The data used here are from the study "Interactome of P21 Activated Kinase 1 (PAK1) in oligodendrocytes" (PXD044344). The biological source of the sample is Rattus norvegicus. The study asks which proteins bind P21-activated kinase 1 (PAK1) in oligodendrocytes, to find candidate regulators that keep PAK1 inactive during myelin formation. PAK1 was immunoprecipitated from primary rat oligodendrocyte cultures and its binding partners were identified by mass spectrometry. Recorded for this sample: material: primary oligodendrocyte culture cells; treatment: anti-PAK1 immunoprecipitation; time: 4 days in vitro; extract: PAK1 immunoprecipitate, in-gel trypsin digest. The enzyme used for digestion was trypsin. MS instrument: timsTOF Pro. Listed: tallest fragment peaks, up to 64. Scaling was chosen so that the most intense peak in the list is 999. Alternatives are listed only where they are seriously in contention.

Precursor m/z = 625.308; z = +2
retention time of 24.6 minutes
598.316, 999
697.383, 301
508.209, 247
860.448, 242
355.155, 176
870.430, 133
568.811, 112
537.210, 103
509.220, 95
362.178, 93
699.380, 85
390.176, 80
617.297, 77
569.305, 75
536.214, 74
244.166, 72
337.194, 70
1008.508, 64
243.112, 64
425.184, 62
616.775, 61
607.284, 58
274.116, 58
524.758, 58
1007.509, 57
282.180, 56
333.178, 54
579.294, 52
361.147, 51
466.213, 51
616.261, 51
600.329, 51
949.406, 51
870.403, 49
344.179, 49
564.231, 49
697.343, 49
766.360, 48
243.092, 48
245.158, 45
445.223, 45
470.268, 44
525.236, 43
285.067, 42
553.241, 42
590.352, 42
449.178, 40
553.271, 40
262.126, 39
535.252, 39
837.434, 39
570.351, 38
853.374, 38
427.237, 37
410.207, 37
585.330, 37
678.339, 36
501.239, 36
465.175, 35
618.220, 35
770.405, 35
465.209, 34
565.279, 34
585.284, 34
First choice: AGNFYVPAE[Carbamidomethyl]PK (70%)
Neutral mass: 1248.601 Da
Peak annotations: 243.11 b(3), 244.17 y(2), 390.18 b(4), 410.21 int. FYV, 425.18 int. NFY, 536.21 b(5)-17, 553.24 b(5), 598.32 y(5), 697.38 y(6), 860.45 y(7), 1007.51 y(8), 1008.51 y(8)+i